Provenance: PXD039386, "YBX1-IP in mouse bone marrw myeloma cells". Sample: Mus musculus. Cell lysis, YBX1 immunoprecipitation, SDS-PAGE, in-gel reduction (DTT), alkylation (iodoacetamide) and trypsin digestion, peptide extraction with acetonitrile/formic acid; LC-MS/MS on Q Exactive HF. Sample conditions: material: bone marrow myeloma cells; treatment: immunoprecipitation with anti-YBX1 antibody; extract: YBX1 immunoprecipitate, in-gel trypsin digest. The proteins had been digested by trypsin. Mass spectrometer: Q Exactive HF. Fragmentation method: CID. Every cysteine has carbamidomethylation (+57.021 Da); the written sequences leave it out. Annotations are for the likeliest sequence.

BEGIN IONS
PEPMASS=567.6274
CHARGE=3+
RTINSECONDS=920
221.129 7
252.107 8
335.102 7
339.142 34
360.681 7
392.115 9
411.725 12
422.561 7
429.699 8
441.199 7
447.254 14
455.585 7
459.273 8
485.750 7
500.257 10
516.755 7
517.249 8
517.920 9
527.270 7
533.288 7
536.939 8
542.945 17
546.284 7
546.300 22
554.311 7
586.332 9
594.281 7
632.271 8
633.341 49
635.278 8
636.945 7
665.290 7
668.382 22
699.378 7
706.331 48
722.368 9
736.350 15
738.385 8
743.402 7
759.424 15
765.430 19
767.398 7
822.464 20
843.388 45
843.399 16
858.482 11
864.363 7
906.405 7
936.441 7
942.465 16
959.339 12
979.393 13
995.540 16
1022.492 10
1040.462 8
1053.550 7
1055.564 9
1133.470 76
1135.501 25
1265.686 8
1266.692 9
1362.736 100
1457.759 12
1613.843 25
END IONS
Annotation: 459.273 = y5+; 546.300 = y6+ +S; 706.331 = y7+ +C; 843.388 = y8+ +H; 942.465 = y9+ +V; 1265.686 = y12+ +PLL; 633.341 = y12++; 1362.736 = y13+ +P; 1613.843 = y15+ +HN; 339.142 = b3+ +SHN; 759.424 = b7+; 858.482 = b8+ +V; 995.540 = b9+ +H; 1266.692 = y12+ M+1
Match: SHNPPLLVHCSAGVGR - 99%
PTMs: only the fixed ones; Elemental formula: C72H117N25O21S; Intensity explained: 42%; Protein: Tyrosine-protein phosphatase non-receptor type 21 (Ptpn21, Q62136); Residues: 1101-1116; Stretches of unproven order: H2-N3, P5-L7, A12-R16